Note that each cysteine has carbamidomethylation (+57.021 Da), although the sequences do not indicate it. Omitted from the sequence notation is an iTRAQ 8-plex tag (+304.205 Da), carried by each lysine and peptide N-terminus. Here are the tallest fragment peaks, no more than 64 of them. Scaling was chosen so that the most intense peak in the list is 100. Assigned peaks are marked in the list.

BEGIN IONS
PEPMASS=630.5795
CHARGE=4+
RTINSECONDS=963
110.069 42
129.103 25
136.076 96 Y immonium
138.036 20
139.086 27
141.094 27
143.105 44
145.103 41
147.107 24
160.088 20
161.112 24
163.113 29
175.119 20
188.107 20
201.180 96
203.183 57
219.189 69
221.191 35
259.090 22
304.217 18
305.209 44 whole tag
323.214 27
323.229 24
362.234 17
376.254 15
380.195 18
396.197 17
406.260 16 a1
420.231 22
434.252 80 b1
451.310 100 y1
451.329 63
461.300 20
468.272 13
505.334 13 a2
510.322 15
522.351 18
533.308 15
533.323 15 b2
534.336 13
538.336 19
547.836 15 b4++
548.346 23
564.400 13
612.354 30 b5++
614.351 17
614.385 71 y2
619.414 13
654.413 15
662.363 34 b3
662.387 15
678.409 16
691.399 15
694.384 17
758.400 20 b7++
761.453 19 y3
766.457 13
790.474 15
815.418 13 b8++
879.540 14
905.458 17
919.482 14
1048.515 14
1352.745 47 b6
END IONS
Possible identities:
  EVEKEEYNEFYK | near certain
Modified residues: only the fixed ones | Elemental formula: C94[13C]21H175N24[15N]3O35 | Theoretical neutral mass: 2518.3359 Da | Error: -18.7 ppm | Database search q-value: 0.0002

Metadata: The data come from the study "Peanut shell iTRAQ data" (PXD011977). Material from Arachis hypogaea was analysed. The proteins had been digested by trypsin. Measured on TripleTOF 5600.